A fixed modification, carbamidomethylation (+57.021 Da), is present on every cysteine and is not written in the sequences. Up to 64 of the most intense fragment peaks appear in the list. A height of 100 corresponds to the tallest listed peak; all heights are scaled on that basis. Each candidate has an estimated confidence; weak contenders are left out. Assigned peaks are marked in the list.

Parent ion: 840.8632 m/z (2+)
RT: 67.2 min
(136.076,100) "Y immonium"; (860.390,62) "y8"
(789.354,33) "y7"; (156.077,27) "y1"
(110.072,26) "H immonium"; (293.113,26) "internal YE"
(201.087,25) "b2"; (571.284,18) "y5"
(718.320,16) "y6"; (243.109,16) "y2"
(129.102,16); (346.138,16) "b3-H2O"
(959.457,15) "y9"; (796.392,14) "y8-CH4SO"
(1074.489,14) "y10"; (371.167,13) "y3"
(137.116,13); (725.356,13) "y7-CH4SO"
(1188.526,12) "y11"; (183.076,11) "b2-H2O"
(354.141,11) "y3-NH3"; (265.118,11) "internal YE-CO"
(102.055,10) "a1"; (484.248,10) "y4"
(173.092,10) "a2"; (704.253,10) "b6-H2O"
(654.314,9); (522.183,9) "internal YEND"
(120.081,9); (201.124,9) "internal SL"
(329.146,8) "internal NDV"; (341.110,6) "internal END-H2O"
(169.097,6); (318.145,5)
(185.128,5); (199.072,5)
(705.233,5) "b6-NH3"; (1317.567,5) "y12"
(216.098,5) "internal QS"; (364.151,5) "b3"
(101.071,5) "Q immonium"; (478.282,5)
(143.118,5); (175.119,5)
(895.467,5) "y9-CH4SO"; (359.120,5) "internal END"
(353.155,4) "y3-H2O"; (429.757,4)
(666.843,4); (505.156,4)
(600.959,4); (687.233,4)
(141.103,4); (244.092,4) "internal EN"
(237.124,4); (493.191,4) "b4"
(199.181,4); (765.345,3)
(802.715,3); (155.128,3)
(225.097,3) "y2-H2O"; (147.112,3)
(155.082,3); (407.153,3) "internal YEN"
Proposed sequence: EAYENDVAAM(+15.99)SLQSH
Posterior probability: 99%
Modified residues: oxidation on M10 | Elemental formula: C69H105N19O28S | Calculated monoisotopic mass: 1679.7097 Da | Mass error: +1.3 ppm | Share of listed intensity explained: 82% | Bond coverage: 13 of 14 | Precursor neutral mass: 1679.712 Da

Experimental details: The sample is from Homo sapiens. Sample conditions: material: formalin-fixed paraffin-embedded tumor tissue; clinical group: diffuse large B-cell lymphoma; mixed: patient tumor and super-SILAC cell line standard; extract: tryptic peptides, strong anion exchange fractionation. Fragmentation = HCD.